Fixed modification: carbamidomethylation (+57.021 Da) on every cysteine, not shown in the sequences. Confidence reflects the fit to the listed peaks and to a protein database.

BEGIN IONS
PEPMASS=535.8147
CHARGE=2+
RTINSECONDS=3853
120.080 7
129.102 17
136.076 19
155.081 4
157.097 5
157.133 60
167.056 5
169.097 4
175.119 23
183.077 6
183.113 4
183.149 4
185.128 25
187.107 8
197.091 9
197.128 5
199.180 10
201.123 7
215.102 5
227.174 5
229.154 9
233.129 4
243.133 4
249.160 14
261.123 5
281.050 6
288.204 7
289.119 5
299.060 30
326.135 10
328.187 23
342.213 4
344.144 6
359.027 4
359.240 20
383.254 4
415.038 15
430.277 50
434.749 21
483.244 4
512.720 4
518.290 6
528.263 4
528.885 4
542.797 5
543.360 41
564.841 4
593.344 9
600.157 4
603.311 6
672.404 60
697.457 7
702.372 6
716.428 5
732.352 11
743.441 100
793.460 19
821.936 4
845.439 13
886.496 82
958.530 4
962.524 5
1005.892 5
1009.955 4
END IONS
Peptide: ALE[Methyl]AELAALR
P(correct): 90%
Mods: methylation on E3
Molecular formula: C47H83N13O15
Calculated monoisotopic mass: 1069.6132 Da
Intensity explained: 63%
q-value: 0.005
From protein: Alpha-internexin (Ina, P46660)
Residues: 121-130
Species: Mus musculus
Precursor neutral mass: 1069.615 Da
Residues the ladder does not order: A1-L2
Fragment assignments:
y1 +R 175.119
y2 +L 288.204
y3 +A 359.240
y4 +A 430.277
y5 +L 543.360
y6 +E 672.404
y7 +A 743.441
y8 +E[Methyl] 886.496
b2 +AL 185.128
b3 +E[Methyl] 328.187
b5 +AE 528.263
y3-17 342.213
y8-18(2+) 434.749
a2 157.133
int E[Methyl]A-28 187.107
int E[Methyl]A-18 197.091
int E[Methyl]A 215.102
int EL 243.133
int E[Methyl]AE-18 326.135
int E[Methyl]AE 344.144

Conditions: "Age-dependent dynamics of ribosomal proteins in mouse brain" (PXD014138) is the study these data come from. The sample is from Mus musculus. Sample conditions: strain: CD-1 IGS. Protease: trypsin. The measurements were made on Orbitrap Fusion.